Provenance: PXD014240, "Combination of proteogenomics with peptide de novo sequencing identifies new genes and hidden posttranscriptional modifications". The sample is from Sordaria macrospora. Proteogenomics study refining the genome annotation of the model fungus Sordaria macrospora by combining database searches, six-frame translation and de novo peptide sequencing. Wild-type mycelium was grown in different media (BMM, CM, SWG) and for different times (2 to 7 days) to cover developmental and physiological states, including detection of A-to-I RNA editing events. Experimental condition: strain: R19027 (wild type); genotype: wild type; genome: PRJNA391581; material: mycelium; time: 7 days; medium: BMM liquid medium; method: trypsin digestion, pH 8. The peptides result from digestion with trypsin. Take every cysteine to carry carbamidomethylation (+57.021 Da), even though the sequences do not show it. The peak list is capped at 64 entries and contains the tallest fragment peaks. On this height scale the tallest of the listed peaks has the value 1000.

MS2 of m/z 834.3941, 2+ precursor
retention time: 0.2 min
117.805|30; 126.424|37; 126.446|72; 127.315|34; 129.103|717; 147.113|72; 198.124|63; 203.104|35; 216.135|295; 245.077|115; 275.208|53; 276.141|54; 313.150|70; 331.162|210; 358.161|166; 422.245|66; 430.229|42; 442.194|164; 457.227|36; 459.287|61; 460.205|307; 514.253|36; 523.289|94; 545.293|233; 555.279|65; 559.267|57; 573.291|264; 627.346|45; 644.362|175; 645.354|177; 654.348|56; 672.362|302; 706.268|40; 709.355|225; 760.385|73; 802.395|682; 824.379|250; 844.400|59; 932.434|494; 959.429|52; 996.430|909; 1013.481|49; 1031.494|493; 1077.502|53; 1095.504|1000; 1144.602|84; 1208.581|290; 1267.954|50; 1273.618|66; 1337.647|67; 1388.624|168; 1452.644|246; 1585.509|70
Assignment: SKDEIVGDDGETM[Oxidation]KK [0.99]
PTMs: oxidation on M13
Chemical formula: C67H114N18O29S
Monoisotopic mass: 1666.7720 Da
Share of listed intensity explained: 84%
Backbone bonds with an ion: 11 of 14
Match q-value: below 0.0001
Residues whose order the peaks leave open: S1-K2, G7-D8, G10-E11
Ion assignments:
129.103 y1-H2O
147.113 y1
198.124 b2-H2O
216.135 b2
245.077 internal DE
275.208 y2
313.150 b3-H2O
331.162 b3
358.161 internal DEI
422.245 y3
442.194 b4-H2O
457.227 internal DEIV
460.205 b4
523.289 y4
545.293 a5
555.279 b5-H2O
573.291 b5
644.362 a6
645.354 y6-CH4SO
654.348 b6-H2O
672.362 b6
709.355 y6
760.385 y7-CH4SO
802.395 precursor-CH4SO(2+)
824.379 y7
844.400 b8
932.434 y9-CH4SO
959.429 b9
996.430 y9
1077.502 y10-H2O
1095.504 y10
1208.581 y11
1337.647 y12
1452.644 y13